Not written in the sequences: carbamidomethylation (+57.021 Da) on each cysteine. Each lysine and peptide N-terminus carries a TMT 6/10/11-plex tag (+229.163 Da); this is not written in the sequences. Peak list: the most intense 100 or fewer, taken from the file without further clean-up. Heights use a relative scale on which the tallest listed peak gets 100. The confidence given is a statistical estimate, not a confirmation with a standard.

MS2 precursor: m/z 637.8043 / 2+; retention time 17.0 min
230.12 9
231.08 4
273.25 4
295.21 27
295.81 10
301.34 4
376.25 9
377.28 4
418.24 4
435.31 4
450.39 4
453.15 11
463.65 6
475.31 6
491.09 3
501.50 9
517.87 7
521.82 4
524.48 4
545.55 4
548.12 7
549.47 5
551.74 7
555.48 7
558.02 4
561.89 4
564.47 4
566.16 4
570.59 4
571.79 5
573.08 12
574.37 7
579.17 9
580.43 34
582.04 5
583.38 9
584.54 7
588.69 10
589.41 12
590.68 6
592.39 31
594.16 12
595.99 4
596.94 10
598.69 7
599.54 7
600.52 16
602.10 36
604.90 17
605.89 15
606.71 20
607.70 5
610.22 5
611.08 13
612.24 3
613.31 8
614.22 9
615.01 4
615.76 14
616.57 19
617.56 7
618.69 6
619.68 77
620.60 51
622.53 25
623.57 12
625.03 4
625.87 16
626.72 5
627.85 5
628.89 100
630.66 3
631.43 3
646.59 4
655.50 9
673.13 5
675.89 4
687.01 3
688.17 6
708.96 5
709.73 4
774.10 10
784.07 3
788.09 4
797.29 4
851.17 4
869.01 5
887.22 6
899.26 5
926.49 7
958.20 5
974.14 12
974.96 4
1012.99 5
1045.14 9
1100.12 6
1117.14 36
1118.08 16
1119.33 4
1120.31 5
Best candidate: ASSFSCGSSR
Estimated confidence: very likely, 90%
Modified residues: only the fixed ones
Monoisotopic mass: 1273.5924 Da
Mass error: +1.3 ppm
Matched intensity: 15%
Cleavages seen: 5 of 9
Observed mass: 1273.594 Da
Order not fixed by the main ion series: C6-G7, S8-R10
Peak labels:
- 273.25: a(1)
- 301.34: b(1)
- 475.31: b(3)
- 566.16: y(5)
- 622.53: b(4)
- 623.57: b(4) isotope
- 628.89: precursor-H2O++
- 926.49: b(7)

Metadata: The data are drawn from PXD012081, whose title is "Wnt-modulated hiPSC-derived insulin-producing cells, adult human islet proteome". The sample under study is from Homo sapiens. The sample: run type: fraction series; material: hiPSC-derived pancreatic endocrine cells and adult pancreatic islets (mixed in TMT pool); extract: basic pH reversed-phase peptide fraction. Protease for the digest: trypsin. The measurements used Orbitrap Fusion as the mass spectrometer and CID for fragmentation. Fragment tolerance: 0.5 m/z.